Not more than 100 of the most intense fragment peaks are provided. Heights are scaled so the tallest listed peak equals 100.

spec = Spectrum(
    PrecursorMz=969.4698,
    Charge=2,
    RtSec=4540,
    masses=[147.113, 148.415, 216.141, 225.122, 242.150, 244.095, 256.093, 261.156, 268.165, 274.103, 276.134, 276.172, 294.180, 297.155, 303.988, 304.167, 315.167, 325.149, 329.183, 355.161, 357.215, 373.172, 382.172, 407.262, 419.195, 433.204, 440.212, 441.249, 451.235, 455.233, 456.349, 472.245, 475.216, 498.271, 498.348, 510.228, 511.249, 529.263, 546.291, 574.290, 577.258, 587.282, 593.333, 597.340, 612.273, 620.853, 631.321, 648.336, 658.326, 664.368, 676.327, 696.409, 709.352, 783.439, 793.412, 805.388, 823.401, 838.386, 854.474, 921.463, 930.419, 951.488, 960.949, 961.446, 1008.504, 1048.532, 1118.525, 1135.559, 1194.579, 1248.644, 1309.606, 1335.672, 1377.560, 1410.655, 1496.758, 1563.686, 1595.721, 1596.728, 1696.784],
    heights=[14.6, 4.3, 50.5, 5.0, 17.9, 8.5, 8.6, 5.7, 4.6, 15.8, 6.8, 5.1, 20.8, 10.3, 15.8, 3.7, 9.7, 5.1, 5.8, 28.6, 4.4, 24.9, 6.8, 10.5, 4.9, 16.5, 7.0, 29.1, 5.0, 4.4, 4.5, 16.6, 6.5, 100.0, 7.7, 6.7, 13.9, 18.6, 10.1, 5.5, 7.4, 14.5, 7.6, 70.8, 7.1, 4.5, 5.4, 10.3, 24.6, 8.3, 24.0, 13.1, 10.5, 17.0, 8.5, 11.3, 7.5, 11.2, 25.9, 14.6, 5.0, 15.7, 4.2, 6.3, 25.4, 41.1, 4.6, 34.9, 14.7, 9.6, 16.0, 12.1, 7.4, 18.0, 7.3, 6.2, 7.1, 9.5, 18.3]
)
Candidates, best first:
  IQSNC[Carbamidomethyl]SLSPIEYLGDNK	near certain
Modified residues: carbamidomethylation on C5
Formula: C82H132N22O30S
Precursor mass error: +2.6 ppm
Cleavages seen: 13 of 16
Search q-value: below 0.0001
From protein: von Willebrand factor A domain-containing protein 5A (VWA5A, F1N0E6)
Species: Bos taurus
Measured neutral mass: 1936.925 Da
Residues the ladder does not order: I1-Q2, N4-C5, G14-D15
Fragment matches: y1 (147.113), b2-NH3 (225.122), b2 (242.150), y2 (261.156), b3 (329.183), y4 (433.204), y5-NH3 (529.263), y5 (546.291), y6 (709.352), y14++ (805.388), y7 (838.386), y8 (951.488), parent-NH3++ (960.949), parent-NH3++ M+1 (961.446), y9 (1048.532), y10-NH3 (1118.525), y10 (1135.559), y11 (1248.644), y12 (1335.672), y15 (1696.784)
Probably co-isolated: EGGVGQTDWSGAEAGEFLK (2+, m/z 969.45): b3 (244.095), y5 (593.333), y6 (664.368), y7 (793.412), y9 (921.463), y10 (1008.504), y11 (1194.579), y12 (1309.606), y13 (1410.655)

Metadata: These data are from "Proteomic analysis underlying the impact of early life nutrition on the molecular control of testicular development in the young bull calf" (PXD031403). Biological source: Bos taurus. The sample: material: testes parenchyma. The sample was digested using trypsin. Instrument and fragmentation method: Q Exactive, HCD.